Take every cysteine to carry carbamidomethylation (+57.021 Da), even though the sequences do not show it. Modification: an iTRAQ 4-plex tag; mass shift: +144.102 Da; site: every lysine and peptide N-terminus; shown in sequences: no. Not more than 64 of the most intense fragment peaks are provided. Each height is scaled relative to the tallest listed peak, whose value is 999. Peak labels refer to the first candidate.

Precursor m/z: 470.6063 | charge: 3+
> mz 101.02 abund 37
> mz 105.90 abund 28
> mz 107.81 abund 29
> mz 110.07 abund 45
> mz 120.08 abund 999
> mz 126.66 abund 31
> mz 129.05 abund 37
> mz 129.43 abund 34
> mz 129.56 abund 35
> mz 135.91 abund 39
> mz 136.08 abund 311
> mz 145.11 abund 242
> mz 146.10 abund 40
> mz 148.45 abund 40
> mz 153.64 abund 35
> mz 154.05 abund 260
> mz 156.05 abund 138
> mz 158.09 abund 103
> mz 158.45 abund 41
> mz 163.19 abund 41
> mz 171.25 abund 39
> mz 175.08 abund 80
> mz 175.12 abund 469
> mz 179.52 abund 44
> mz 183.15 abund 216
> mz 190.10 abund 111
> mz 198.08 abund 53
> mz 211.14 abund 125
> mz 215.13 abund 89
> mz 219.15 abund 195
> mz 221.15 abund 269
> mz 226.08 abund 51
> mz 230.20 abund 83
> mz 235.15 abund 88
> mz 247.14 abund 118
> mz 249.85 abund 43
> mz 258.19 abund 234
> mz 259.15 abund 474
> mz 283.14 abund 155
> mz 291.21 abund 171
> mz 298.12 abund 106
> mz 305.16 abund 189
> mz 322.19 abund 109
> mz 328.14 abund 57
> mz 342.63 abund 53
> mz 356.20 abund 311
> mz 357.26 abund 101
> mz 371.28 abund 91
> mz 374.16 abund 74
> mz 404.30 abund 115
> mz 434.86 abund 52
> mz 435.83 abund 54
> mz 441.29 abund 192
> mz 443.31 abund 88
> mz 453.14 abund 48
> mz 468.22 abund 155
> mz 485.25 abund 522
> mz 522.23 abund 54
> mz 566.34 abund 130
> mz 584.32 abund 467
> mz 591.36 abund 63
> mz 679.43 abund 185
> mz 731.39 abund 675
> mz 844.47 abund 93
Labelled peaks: 120.08: imm(F) | 136.08: imm(Y) | 145.11: cleaved tag | 158.09: y_1-NH3 | 175.12: y_1 | 183.15: internal PL-CO | 211.14: internal PL | 219.15: internal FV-CO | 247.14: internal FV | 259.15: b_1 | 305.16: y_2-NH3 | 322.19: y_2 | 356.20: b_2 | 441.29: a_3 | 468.22: y_3-NH3 | 485.25: y_3 | 566.34: b_4 | 584.32: y_4 | 679.43: b_5 | 731.39: y_5 | 844.47: y_6
Possible identities:
- NPLPIFVYFR - 0.99
Mods: only the fixed ones
Calculated mass: 1408.7989 Da
Precursor mass error: -1.3 ppm
Explained intensity: 65%
Backbone bonds with an ion: 8 of 9
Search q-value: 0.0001
From protein: Hyaluronidase-5 (Hyal5, Q812F3)
Position in protein: 296-305
Neutral mass: 1408.797 Da

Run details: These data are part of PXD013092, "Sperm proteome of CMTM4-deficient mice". Sample origin: Mus musculus. Sample conditions: material: sperm; itraq mix: Cmtm4 knockout and wild type. Protease: trypsin. Measured on Q Exactive.